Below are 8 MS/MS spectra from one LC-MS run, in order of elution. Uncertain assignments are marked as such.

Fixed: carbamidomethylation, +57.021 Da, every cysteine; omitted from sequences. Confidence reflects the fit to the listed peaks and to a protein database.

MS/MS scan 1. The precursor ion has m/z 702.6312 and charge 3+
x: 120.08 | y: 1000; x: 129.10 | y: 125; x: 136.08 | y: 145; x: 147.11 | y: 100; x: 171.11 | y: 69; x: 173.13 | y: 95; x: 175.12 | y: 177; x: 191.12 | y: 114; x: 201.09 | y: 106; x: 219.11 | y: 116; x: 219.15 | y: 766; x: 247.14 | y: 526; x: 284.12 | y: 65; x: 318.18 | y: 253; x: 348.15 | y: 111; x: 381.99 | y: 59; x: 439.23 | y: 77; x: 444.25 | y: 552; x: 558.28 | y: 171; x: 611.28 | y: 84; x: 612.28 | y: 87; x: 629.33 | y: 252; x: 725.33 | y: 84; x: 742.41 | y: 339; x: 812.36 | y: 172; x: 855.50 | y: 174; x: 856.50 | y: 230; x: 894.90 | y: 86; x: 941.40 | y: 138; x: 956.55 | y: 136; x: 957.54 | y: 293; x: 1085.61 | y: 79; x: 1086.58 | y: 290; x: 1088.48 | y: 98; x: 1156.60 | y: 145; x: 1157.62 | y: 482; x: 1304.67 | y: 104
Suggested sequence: FGDGPDDELAFESNGDYTR selected as M+1
Match confidence: 90%
Measured neutral mass: 2104.872 Da (M+1 peak)
Peak labels:
| m/z | ion |
|---|---|
| 175.12 | y1 |
| 439.23 | y3 |
| 611.28 | y5 |
| 725.33 | y6 |
| 812.36 | y7 |
| 941.40 | y8 |
| 348.15 | int(AFE) |
| 120.08 | Imm-F |
| 136.08 | Imm-Y |
| 612.28 | y5 iso1 |

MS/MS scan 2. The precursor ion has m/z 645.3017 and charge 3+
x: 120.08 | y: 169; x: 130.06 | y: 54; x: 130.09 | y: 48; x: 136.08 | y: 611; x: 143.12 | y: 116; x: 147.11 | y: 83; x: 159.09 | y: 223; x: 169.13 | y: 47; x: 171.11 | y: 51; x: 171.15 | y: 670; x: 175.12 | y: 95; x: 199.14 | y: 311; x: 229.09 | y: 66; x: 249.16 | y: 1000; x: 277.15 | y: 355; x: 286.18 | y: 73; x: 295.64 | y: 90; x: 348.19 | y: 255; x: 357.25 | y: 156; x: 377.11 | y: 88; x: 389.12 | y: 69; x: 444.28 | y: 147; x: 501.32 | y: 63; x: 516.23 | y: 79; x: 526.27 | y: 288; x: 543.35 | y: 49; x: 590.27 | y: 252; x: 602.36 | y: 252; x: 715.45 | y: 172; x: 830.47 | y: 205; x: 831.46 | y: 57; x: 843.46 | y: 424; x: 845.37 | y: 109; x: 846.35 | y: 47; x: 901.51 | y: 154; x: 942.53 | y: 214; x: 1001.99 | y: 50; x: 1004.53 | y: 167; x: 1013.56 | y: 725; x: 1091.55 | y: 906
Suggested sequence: NNCPYPVWAAAVPGGGM[Oxidation]R selected as M+1
Match confidence: 20%
Other contenders: NNCPYPVWAAAVP[Oxidation]GGGMR selected as M+1, 20%; another sequence or form, 60%
These differ only in where the modification sits.
Measured neutral mass: 1932.883 Da (M+1 peak)
Peak labels (top candidate):
| m/z | ion |
|---|---|
| 175.12 | y1 |
| 590.27 | y6 |
| 295.64 | y6²⁺ |
| 229.09 | b2 |
| 389.12 | b3 |
| 845.37 | b7 |
| 526.27 | y6-CH4SO |
| 136.08 | Imm-Y |
| 159.09 | Imm-W |

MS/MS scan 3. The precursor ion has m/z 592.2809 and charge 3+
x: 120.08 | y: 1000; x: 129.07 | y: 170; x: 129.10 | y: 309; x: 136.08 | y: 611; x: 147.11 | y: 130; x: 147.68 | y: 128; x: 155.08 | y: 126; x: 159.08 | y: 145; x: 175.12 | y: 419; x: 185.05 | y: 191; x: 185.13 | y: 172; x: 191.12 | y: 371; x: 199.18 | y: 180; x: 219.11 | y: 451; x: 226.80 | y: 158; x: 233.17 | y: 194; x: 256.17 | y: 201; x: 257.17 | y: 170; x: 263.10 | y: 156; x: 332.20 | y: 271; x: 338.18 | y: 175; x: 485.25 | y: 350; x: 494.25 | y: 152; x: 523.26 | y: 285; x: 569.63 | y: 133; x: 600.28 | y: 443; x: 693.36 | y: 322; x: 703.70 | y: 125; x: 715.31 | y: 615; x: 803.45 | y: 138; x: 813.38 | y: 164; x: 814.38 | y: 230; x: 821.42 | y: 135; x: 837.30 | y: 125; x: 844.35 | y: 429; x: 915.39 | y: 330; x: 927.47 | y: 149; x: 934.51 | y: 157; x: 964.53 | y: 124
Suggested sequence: AFIIAGASEAEN[Deamidated]DFYR
Match confidence: 99%
Measured neutral mass: 1773.821 Da
Peak labels:
| m/z | ion |
|---|---|
| 175.12 | y1 |
| 338.18 | y2 |
| 485.25 | y3 |
| 600.28 | y4 |
| 715.31 | y5 |
| 844.35 | y6 |
| 915.39 | y7 |
| 219.11 | b2 |
| 332.20 | b3 |
| 191.12 | a2 |
| 129.07 | int(AG) |
| 159.08 | int(AS) |
| 185.13 | int(IA) |
| 263.10 | int(DF) |
| 120.08 | Imm-F |
| 136.08 | Imm-Y |

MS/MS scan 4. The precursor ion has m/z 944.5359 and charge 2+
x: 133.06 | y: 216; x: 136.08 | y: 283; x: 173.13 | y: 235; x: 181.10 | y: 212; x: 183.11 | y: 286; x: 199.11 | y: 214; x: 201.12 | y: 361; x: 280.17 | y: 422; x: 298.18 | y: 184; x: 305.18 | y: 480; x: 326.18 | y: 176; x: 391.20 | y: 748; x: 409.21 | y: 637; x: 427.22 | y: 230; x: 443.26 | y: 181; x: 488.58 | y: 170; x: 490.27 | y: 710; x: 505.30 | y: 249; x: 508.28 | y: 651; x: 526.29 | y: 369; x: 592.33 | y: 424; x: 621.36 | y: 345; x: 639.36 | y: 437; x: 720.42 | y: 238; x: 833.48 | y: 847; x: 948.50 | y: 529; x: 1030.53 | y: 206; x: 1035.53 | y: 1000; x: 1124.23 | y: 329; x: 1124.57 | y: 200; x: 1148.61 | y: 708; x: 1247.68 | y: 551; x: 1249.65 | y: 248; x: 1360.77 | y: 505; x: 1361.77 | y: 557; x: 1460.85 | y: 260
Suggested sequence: EPVTVLVLSN[Deamidated]GALSSITGK selected as M+2
Match confidence: 90%
Measured neutral mass: 1887.057 Da (M+2 peak)
Peak labels:
| m/z | ion |
|---|---|
| 305.18 | y3 |
| 505.30 | y5 |
| 592.33 | y6 |
| 833.48 | y9 |
| 948.50 | y10 |
| 1035.53 | y11 |
| 1148.61 | y12 |
| 1247.68 | y13 |
| 1360.77 | y14 |
| 326.18 | b3 |
| 427.22 | b4 |
| 526.29 | b5 |
| 639.36 | b6 |
| 409.21 | b4-H2O |
| 508.28 | b5-H2O |
| 621.36 | b6-H2O |
| 720.42 | b7-H2O |
| 199.11 | a2 |
| 298.18 | a3 |
| 173.13 | int(VT-CO) |
| 183.11 | int(VT-H2O) |
| 201.12 | int(VT) |
| 1361.77 | y14 iso1 |

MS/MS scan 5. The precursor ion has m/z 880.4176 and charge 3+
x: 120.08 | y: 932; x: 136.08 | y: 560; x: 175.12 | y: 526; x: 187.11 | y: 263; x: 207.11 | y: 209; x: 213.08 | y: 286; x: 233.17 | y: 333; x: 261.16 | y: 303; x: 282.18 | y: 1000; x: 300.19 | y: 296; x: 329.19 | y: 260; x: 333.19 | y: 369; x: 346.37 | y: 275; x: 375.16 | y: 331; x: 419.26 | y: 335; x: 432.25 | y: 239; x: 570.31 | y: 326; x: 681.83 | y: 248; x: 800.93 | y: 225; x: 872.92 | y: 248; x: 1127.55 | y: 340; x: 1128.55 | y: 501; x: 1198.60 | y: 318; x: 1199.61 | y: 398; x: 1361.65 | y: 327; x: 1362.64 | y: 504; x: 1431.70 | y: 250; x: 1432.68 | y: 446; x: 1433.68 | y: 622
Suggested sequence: VSLFIDNM[Oxidation]DGVAYASNN[Deamidated]EIHVSAR
Match confidence: 45%
Other contenders: VSLFIDNM[Oxidation]DGVAYASN[Deamidated]NEIHVSAR, 40%; another sequence or form, 15%
These differ only in where the modification sits.
Measured neutral mass: 2638.231 Da
Peak labels (top candidate):
| m/z | ion |
|---|---|
| 175.12 | y1 |
| 333.19 | y3 |
| 432.25 | y4 |
| 1127.55 | y10 |
| 1198.60 | y11 |
| 1361.65 | y12 |
| 1432.68 | y13 |
| 187.11 | b2 |
| 300.19 | b3 |
| 282.18 | b3-H2O |
| 233.17 | int(LF-CO) |
| 261.16 | int(LF) |
| 120.08 | Imm-F |
| 136.08 | Imm-Y |
| 1199.61 | y11 iso1 |
| 1433.68 | y13 iso1 |

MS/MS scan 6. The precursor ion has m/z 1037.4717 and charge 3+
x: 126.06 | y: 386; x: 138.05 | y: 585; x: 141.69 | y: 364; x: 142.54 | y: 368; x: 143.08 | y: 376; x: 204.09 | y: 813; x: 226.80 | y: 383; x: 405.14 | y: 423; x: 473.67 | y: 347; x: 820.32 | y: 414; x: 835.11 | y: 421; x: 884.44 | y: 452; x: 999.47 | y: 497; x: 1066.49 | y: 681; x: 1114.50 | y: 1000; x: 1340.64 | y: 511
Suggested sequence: LFFHDCFVNGCDGSILLDDTTTFTGEK selected as M+1
Match confidence: 50%
Other contenders: LFFHDCFVN[Deamidated]GCDGSILLDDTTTFTGEK, 5%; another sequence or form, 45%
Deamidation and a 13C precursor both add about 1 Da.
Measured neutral mass: 3109.393 Da (M+1 peak)
Peak labels (top candidate):
| m/z | ion |
|---|---|
| 884.44 | y8 |
| 999.47 | y9 |
| 1114.50 | y10 |
| 1066.49 | b8 |
| 820.32 | b14-NH3²⁺ |

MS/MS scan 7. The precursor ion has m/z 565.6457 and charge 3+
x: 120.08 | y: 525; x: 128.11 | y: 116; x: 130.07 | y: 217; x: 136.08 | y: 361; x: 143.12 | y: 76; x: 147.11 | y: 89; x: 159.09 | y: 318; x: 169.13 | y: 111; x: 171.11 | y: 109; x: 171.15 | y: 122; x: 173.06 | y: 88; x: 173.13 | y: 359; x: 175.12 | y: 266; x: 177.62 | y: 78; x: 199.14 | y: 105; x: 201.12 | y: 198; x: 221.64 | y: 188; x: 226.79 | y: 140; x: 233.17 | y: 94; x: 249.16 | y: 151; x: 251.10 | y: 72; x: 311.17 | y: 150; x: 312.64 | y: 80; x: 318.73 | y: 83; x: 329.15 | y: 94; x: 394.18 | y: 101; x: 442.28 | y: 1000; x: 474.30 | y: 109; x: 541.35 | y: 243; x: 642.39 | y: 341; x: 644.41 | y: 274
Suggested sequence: DGVGLLGGPTWTVPLGR
Match confidence: 90%
Measured neutral mass: 1693.915 Da
Peak labels:
| m/z | ion |
|---|---|
| 175.12 | y1 |
| 442.28 | y4 |
| 221.64 | y4²⁺ |
| 541.35 | y5 |
| 642.39 | y6 |
| 173.06 | b2 |
| 329.15 | b4 |
| 143.12 | int(GL-CO) |
| 171.11 | int(GL) |
| 173.13 | int(TV-CO) |
| 201.12 | int(TV) |
| 159.09 | Imm-W |

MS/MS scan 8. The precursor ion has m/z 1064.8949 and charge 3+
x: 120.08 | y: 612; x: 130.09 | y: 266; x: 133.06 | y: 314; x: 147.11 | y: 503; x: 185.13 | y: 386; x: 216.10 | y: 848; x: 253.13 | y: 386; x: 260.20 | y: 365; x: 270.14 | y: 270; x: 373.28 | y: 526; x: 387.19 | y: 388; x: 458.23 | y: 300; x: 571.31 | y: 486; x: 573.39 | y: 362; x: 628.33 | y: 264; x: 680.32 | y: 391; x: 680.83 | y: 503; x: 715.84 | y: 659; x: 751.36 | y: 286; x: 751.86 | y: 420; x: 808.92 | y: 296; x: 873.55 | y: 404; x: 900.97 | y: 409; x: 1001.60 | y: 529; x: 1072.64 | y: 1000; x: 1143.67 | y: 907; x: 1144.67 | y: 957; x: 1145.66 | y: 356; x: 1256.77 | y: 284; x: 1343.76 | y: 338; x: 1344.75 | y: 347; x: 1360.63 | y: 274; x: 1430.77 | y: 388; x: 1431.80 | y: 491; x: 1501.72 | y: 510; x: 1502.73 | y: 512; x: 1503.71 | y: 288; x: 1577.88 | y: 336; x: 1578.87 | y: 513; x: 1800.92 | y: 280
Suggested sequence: no peptide assigned
Measured neutral mass: 3191.663 Da

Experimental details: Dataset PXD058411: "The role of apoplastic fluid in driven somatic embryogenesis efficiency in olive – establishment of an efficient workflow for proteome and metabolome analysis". Organism(s): Olea europaea subsp. europaea. The sample: strain: cultivar Galega vulgar, embryogenic line; material: conditioned culture medium (secretome). Proteins were subjected to digestion with trypsin. Mass spectrometer: Orbitrap Exploris 240.